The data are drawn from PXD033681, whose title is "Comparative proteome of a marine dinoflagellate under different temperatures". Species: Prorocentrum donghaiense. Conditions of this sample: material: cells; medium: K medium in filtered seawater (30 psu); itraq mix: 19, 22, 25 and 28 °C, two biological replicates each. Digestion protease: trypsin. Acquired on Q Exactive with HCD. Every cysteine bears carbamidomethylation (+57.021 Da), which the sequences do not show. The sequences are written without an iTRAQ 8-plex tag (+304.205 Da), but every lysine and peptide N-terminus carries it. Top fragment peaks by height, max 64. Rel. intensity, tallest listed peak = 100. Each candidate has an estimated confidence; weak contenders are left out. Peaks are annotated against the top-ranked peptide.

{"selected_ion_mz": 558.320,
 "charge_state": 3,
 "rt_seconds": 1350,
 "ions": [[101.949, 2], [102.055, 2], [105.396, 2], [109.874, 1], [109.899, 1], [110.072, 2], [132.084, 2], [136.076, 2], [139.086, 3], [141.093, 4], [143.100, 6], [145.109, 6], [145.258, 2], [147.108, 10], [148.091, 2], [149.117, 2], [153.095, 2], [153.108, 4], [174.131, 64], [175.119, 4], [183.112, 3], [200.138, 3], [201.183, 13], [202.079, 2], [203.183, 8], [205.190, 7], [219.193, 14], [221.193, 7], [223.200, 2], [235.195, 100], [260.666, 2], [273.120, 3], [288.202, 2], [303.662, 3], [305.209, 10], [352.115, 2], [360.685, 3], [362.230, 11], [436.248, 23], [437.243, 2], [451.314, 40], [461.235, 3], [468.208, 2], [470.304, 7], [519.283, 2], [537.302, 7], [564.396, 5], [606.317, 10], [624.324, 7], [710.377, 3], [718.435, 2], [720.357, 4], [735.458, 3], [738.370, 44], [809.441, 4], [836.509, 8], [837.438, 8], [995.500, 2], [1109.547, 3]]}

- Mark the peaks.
  - y1, 451.314
- y2, 564.396
- y4, 735.458
- y5, 836.509
- b1, 436.248
- b2, 537.302
- b3, 624.324
- b4, 738.370
- b5, 837.438
- b7, 995.500
- b8, 1109.547
- y4-NH3, 718.435
- b2-H2O, 519.283
- b3-H2O, 606.317
- b4-H2O, 720.357
- a4, 710.377
- a5, 809.441
- cleaved tag, 305.209

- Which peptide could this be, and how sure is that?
  MTSNVTGNLK
Confidence in the match: 99%